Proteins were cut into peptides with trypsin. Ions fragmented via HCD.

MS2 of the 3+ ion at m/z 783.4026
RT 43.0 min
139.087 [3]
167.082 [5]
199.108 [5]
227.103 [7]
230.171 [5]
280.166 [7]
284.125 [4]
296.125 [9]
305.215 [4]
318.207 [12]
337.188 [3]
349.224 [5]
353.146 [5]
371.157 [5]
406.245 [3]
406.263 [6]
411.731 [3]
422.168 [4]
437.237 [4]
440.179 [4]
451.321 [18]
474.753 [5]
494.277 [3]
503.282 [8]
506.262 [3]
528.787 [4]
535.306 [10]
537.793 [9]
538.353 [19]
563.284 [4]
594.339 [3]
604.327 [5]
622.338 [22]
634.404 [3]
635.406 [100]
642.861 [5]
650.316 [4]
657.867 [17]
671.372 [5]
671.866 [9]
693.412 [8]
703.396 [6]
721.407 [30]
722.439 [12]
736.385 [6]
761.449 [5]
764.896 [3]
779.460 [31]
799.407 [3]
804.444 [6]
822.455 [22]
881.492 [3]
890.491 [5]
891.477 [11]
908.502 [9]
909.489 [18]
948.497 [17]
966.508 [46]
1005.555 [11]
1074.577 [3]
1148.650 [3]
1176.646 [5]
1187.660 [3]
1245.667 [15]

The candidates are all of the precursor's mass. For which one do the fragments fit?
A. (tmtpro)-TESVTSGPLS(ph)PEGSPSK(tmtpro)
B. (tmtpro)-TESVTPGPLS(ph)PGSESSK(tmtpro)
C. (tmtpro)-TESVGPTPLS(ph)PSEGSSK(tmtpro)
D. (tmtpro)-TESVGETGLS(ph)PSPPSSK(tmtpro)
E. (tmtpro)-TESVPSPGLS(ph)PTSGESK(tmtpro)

(tmtpro)-TESVTSGPLS(ph)PEGSPSK(tmtpro), labeled A. b and y ions with a match: 17 for A, 7 for B, 6 for C, 7 for D and 6 for E.

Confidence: 0.99
Fragment matches:
mz,ion
451.321,y1
538.353,y2
635.406,y3
318.207,y3++
722.439,y4
779.460,y5
908.502,y6
1005.555,y7
503.282,y7++
406.263,b1
535.306,b2
622.338,b3
721.407,b4
822.455,b5
909.489,b6
966.508,b7
1176.646,b9
761.449,y5-H2O
890.491,y6-H2O
494.277,y7-H2O++
1074.577,y8-H3PO4
537.793,y8-H3PO4++
1187.660,y9-H3PO4
642.861,y10-H3PO4++
671.372,y11-H3PO4++
604.327,b3-H2O
703.396,b4-H2O
804.444,b5-H2O
891.477,b6-H2O
948.497,b7-H2O
1245.667,b10-H3PO4
594.339,a3
693.412,a4
881.492,a6
1148.650,a9
199.108,internal-PE-CO
227.103,internal-PE
284.125,internal-PEG
371.157,internal-PEGS
305.215,whole tag